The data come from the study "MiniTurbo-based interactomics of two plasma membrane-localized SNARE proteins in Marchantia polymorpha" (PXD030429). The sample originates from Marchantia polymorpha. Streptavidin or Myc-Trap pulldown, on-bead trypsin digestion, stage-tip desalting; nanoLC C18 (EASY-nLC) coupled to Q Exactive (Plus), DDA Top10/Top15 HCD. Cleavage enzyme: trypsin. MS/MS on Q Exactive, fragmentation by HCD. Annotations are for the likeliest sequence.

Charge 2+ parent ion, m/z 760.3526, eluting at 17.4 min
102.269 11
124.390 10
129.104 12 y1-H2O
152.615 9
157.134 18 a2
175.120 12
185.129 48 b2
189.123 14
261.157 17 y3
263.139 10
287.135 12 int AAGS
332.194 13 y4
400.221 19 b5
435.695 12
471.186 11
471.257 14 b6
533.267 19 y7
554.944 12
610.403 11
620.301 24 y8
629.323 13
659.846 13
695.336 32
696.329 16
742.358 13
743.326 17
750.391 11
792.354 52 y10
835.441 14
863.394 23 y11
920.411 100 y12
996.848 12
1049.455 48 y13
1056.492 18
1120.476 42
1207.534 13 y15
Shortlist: {"LAAGSAEGAGDSGGSAGGK": "very high, 99%"}
Mods: none | Theoretical neutral mass: 1518.6910 Da | Backbone bonds with an ion: 11 of 18 | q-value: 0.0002 | Precursor neutral mass: 1518.691 Da | Stretches of unproven order: L1-A2, A3-G4, G10-D11, G13-S15, G17-K19